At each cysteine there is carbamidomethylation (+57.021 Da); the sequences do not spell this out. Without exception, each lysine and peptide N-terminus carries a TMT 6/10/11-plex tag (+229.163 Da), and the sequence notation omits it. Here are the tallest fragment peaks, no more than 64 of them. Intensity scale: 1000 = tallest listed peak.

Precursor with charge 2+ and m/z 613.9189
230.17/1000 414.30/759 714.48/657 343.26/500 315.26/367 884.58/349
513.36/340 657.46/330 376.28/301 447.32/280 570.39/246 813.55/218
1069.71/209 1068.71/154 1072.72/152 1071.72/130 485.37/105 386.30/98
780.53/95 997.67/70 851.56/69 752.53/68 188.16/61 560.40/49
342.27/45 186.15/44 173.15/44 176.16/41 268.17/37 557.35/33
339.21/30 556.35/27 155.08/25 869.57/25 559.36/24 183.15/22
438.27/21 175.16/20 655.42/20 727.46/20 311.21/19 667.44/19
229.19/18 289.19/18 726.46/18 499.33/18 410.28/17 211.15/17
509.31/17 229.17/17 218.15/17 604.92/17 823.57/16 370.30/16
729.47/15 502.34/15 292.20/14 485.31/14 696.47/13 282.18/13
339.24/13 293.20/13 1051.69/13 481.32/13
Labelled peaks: y1 (376.28); y2 (447.32); y3 (560.40); y4 (657.46); y5 (714.48); y6 (813.55); y7 (884.58); b1 (343.26); b2 (414.30); b3 (513.36); b4 (570.39); b5 (667.44); b6 (780.53); b7 (851.56); a1 (315.26); a2 (386.30); a3 (485.37); a6 (752.53); a7 (823.57); parent-H2O^2 (604.92); internal GP (155.08); internal PL-CO (183.15); internal PL (211.15); internal GPL (268.17); internal PLA (282.18); internal GPLA (339.21); cleaved tag (230.17)
Putative peptide: IAVGPLAK (prob. 99%)
Theoretical neutral mass: 1225.8164 Da
Precursor mass error: +5.6 ppm
Explained intensity: 81%
From protein: Fructose-1,6-bisphosphatase (Dhaf_4837, B8FZ80)
Observed mass: 1225.823 Da
Stretches of unproven order: none

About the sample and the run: Sample origin: Desulfitobacterium hafniense DCB-2. Sample conditions: strain: DCB-2; material: cells; extract: OFF-Gel peptide fraction; fraction: 12. Proteins were proteolysed with trypsin. Mass spectrometer: Orbitrap Fusion Lumos. Fragmentation method: HCD.